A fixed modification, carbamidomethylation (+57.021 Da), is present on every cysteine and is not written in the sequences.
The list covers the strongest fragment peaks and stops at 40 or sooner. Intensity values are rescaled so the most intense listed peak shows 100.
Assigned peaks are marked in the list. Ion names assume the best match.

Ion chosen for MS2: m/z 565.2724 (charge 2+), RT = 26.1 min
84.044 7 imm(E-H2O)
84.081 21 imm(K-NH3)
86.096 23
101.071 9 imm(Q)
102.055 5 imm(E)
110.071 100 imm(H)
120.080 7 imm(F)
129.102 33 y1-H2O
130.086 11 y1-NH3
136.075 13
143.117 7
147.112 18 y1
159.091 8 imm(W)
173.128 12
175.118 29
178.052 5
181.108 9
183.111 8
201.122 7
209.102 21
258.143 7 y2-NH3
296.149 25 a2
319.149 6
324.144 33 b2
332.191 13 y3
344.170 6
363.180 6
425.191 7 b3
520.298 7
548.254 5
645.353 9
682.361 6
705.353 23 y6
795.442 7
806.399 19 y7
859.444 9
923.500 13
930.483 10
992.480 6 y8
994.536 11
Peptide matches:
1. HWTPFEGQK 99%
Mods: none
Share of listed intensity explained: 61%
Cleavages seen: 5 of 8
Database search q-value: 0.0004
Protein match: Multifunctional protein CAD (CAD, P27708)
Location: 1770-1778
Neutral mass: 1128.530 Da
Stretches of unproven order: P4-E6, G7-Q8

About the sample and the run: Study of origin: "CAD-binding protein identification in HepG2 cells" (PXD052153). The sample originates from Homo sapiens. Sample conditions: strain: HepG2; material: cell lysate; genotype: stable expression of FLAG-tagged CAD; treatment: pull-down with bait FLAG-CAD; extract: anti-FLAG M2 affinity purification, on-bead tryptic digest. Protein cleavage by trypsin. Spectra from Q Exactive, fragmentation method HCD.